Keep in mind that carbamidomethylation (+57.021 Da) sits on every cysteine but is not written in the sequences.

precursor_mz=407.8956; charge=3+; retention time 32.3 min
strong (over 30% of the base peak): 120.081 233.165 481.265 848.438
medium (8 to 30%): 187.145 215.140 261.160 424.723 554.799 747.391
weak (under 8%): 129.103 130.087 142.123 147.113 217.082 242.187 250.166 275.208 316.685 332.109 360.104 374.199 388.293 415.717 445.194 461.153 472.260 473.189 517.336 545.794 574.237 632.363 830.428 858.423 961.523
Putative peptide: LFITDDELKK [0.99]
Monoisotopic mass: 1220.6653 Da
Matched intensity: 98%
Bond coverage: 9 of 9
Order taken from the database: none
Ions assigned:
120.081	Imm-F
129.103	y1-H2O
130.087	y1-NH3
147.113	y1
187.145	internal IT-CO
215.140	internal IT
217.082	internal TD
233.165	a2
242.187	internal LK
250.166	y4-H2O^2
261.160	b2
275.208	y2
316.685	y5^2
332.109	internal TDD
360.104	internal DDE
374.199	y6^2
388.293	y3
415.717	y7-H2O^2
424.723	y7^2
445.194	internal ITDD
461.153	internal TDDE
472.260	y8-H2O^2
473.189	internal DDEL
481.265	y8^2
517.336	y4
545.794	y9-H2O^2
554.799	y9^2
632.363	y5
747.391	y6
830.428	y7-H2O
848.438	y7
961.523	y8

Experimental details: The method of fragmentation was HCD. Material: synthetic peptides.